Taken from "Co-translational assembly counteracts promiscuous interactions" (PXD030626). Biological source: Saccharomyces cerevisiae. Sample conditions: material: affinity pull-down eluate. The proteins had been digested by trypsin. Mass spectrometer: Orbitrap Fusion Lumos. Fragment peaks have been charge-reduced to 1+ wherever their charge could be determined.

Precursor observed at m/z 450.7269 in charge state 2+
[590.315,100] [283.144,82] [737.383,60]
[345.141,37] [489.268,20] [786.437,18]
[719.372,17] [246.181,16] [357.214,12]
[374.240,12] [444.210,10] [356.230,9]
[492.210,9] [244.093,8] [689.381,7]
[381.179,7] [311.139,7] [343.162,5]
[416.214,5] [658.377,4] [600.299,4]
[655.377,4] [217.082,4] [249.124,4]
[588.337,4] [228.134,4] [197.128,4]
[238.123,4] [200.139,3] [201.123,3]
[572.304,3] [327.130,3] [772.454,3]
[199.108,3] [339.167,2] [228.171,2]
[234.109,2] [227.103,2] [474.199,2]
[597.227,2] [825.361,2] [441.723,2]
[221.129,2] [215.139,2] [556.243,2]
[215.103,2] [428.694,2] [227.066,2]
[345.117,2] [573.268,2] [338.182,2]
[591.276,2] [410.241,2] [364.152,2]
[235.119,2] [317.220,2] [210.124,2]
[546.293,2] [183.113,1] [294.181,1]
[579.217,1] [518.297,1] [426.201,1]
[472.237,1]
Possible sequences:
  YFTDQVK, probability 0.99
Modified residues: none; Formula: C42H61N9O13; Explained intensity: 79%; Bonds covered: 5 of 6; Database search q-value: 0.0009; Protein: Cell division control protein 12 (CDC12, P32468); Residues: 352-358; Species: Saccharomyces cerevisiae; Neutral mass: 899.439 Da; Order taken from the database: V6-K7
Peak assignments: 200.139 is internal QV-CO, 217.082 is internal TD, 221.129 is internal FT-CO, 228.134 is internal QV, 228.171 is y2-H2O, 244.093 is internal DQ, 246.181 is y2, 249.124 is internal FT, 283.144 is a2, 311.139 is b2, 327.130 is internal TDQ-H2O, 343.162 is internal DQV, 345.141 is internal TDQ, 356.230 is y3-H2O, 357.214 is y3-NH3, 364.152 is internal FTD, 374.240 is y3, 441.723 is precursor-H2O^2+, 444.210 is internal TDQV, 472.237 is y4-NH3, 489.268 is y4, 492.210 is internal FTDQ, 572.304 is y5-H2O, 590.315 is y5, 719.372 is y6-H2O, 737.383 is y6